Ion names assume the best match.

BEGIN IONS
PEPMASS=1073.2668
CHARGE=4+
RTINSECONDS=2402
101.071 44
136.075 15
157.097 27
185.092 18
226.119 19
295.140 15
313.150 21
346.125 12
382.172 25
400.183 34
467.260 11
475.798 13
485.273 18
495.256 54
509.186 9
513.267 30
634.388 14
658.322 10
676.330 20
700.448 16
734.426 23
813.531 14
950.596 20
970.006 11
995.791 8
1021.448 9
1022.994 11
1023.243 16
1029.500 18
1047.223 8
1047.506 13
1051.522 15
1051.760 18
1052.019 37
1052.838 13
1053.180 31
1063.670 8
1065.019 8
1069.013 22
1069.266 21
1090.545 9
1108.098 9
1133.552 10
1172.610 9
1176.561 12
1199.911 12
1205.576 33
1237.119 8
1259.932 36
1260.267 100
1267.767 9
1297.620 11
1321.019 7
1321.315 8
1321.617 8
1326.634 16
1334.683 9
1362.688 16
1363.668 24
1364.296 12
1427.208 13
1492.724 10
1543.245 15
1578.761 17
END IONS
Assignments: 1260.267 = y33(3+) iso1 | 495.256 = b5-H2O | 101.071 = immonium Q | 1259.932 = y33(3+) | 400.183 = b4 | 1205.576 = b11 | 1053.180 = y28(3+) iso1 | 513.267 = b5 | 157.097 = a2 | 382.172 = b4-H2O | 734.426 = y13(2+) | 1069.013 = precursor-NH3(4+) | 1069.266 = precursor-NH3(4+) iso1 | 313.150 = b3 | 950.596 = y8 | 676.330 = b6 | 226.119 = internal PQ | 485.273 = a5 | 185.092 = b2 | 1578.761 = y28(2+) | 700.448 = y6 | 1362.688 = y24(2+) | 1326.634 = y35(3+) | 295.140 = b3-H2O | 136.075 = immonium Y | 1051.522 = y18(2+) | 1543.245 = y27(2+) | 813.531 = y7 | 634.388 = y11(2+) | 1427.208 = y25(2+) | 475.798 = y8(2+) | 1052.838 = y28(3+) | 346.125 = internal SEE | 1176.561 = y31(3+) | 1297.620 = y34(3+) | 970.006 = y17(2+) | 658.322 = b6-H2O | 1492.724 = y26(2+) | 1133.552 = y30(3+) | 509.186 = internal YSEE | 1090.545 = y29(3+) | 1021.448 = b9 | 1172.610 = y20(2+) | 1108.098 = y19(2+) | 1267.767 = y11 | 1237.119 = y21(2+) | 1063.670 = y9
Putative peptide: SPQSLYSEEIATMEGGHEELYNQNDAEGFIHLNGLRLK [99%]
Molecular formula: C186H285N51O64S
Mass error: +1.1 ppm
Intensity explained: 80%
Bonds covered: 24 of 37
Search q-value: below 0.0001
From protein: Argininosuccinate synthase (argG, B2UP27)
Location: 382-419
Order not shown by the fragments: S1-P2, G15-H17, N22-D25, A26-E27, G28-F29, N33-K38

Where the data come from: The sample material stems from Akkermansia muciniphila ATCC BAA-835. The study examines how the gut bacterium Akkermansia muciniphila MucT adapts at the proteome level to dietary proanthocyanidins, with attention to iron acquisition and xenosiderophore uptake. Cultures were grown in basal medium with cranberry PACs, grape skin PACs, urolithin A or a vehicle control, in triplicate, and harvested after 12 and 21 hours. Sample conditions: strain: MucT (ATCC BAA-835); material: cells; medium: basal medium; treatment: vehicle control; time: 12 h. Proteins were cut into peptides with trypsin. How were the spectra acquired? On Orbitrap Exploris 480, using HCD.